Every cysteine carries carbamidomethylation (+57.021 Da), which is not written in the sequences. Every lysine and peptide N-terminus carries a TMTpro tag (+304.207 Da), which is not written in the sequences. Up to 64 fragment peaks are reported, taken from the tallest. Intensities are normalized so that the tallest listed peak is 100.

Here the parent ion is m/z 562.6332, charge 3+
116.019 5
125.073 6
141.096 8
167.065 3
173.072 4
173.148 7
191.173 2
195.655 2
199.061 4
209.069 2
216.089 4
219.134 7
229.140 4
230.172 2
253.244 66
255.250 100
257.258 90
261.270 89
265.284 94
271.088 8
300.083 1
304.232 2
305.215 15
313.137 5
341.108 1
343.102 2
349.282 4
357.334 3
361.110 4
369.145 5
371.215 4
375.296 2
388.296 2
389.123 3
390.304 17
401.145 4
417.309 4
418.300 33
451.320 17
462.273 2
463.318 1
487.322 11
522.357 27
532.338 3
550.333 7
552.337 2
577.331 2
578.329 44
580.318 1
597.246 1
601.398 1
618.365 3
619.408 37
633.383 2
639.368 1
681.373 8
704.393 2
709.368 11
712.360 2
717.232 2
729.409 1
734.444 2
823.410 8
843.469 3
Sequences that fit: {"ICMNEDPAK": "99%"}
Molecular formula: C59[13C]14H122N14[15N]4O22S2 | Calculated mass: 1684.8774 Da | Precursor mass error: +0.2 ppm | Matched intensity: 28% | Cleavages seen: 8 of 8 | Residues whose order the peaks leave open: none
Explained peaks: 451.320 [y1]; 522.357 [y2]; 619.408 [y3]; 734.444 [y4]; 418.300 [b1]; 578.329 [b2]; 709.368 [b3]; 823.410 [b4]; 601.398 [y3-H2O]; 390.304 [a1]; 550.333 [a2]; 681.373 [a3]; 305.215 [cleaved tag]

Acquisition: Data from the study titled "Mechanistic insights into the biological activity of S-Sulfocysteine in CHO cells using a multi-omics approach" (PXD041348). The analysed material came from Cricetulus griseus. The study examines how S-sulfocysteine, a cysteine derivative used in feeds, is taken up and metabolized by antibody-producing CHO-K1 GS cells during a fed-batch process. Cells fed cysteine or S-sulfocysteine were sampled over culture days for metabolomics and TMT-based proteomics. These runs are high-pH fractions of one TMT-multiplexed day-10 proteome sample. enzyme=trypsin. Analysis was carried out on timsTOF Pro.